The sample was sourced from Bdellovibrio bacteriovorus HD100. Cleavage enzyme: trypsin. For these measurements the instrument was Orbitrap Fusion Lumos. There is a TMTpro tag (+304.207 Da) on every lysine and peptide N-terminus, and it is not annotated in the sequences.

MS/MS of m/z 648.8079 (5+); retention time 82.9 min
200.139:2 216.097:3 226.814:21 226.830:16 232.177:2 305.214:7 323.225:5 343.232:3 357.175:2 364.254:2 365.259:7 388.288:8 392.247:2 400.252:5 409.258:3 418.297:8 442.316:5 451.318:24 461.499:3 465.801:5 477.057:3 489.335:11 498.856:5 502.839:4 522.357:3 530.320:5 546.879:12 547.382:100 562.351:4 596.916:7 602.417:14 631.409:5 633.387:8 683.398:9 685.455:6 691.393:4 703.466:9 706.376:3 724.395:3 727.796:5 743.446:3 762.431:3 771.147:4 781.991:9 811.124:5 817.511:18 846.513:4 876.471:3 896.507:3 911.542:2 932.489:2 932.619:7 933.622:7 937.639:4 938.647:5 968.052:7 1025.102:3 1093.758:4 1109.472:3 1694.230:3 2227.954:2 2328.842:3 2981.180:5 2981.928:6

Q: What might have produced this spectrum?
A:
- LALTNLEAKEENLVPLKK, 0.99

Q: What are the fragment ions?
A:
mz,ion
216.097,TN internal
305.214,tag ion
357.175,NLE internal
365.259,y4+++
418.297,b1
442.316,y2++
451.318,y1
489.335,b2
498.856,y3++
547.382,y4++
562.351,KE internal
596.916,y5++
602.417,b3
633.387,EAK internal
685.455,b4-H2O
691.393,KEE internal
703.466,b4
727.796,y11+++
762.431,EAKE internal
781.991,b9++
817.511,b5
846.513,b10++
968.052,b12++
1093.758,y4

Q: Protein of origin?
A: Uncharacterized protein (Bd0739, Q6MPV1), residues 429 to 446.

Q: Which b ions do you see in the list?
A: b1, b2, b3, b4, b5, b9, b10 and b12.